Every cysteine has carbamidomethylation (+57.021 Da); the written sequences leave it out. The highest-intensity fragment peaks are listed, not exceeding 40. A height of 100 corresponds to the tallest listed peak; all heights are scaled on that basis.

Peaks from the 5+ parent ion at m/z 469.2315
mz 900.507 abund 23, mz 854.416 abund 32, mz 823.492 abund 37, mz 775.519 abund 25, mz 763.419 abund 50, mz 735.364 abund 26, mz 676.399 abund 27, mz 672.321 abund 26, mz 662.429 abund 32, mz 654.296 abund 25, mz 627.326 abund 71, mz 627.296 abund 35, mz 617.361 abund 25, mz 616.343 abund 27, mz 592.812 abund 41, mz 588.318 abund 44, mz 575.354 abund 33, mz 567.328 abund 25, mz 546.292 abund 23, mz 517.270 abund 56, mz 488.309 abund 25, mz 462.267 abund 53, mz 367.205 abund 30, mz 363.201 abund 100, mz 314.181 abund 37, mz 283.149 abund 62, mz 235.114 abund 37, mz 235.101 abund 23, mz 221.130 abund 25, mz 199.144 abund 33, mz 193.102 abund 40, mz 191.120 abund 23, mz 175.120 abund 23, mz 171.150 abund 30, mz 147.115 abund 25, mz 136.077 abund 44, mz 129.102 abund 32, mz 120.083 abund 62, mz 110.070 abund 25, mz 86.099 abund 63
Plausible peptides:
* VVDFGSATFDHEHHSTIVSTR: 0.90
Mods: none; Chemical formula: C102H152N30O34; Precursor mass error: +5.3 ppm; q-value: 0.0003; From protein: Dual specificity protein kinase CLK2 (CLK2, P49760); Position in protein: 325-345; Precursor neutral mass: 2341.121 Da; Residues the ladder does not order: D3-S15, S19-T20
Peak identities: 86.099 -> L/I immonium | 110.070 -> H immonium | 120.083 -> F immonium | 171.150 -> a(2) | 175.120 -> y(1) | 199.144 -> b(2) | 363.201 -> y(3) | 462.267 -> y(4) | 575.354 -> y(5) | 676.399 -> y(6)

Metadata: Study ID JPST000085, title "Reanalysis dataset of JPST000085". The sample was obtained from Homo sapiens. Recorded for this sample: strain: 585A1 induced pluripotent stem cell line; material: cells. Enzyme used for proteolysis: trypsin. The instrument used was TripleTOF 5600.